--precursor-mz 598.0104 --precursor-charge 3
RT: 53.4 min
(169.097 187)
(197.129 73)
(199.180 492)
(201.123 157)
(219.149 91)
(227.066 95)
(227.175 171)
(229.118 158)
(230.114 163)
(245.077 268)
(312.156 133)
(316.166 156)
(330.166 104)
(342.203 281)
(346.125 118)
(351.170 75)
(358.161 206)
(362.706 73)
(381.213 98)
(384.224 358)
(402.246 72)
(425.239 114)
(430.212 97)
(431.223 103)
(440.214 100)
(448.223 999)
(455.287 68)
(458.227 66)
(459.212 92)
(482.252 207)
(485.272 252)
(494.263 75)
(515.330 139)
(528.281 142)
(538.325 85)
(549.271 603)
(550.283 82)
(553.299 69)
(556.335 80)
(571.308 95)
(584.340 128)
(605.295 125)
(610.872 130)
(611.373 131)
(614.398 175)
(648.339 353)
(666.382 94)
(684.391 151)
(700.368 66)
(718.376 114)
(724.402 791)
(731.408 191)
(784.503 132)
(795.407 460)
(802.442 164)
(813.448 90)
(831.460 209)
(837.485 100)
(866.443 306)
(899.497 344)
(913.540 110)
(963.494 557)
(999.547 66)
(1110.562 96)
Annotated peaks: b3 = 346.125, y3 = 402.246, b4 = 459.212, y4 = 515.330, y11^2 = 610.872, y11^2 13C = 611.373, y5 = 614.398, y7 = 784.503, y15-17^2 = 837.485, y8 = 913.540
Call: TEDIIPPLEGIVIVQR
Confidence: 90%
Elemental formula: C81H138N20O25; Calculated mass: 1791.0142 Da; Matched intensity: 10%; Backbone bonds with an ion: 8 of 15; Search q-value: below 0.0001; From protein: Sulfite reductase [NADPH] subunit beta (MET5, P47169); Protein positions: 1140-1155; Residues the ladder does not order: T1-D3, P6-L8, G10-I11, V14-R16

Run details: Taxonomy: Saccharomyces cerevisiae. Sample details: method: Orbitrap Fusion Lumos, C-terminal FLAG tag dataset. The sample was digested using trypsin.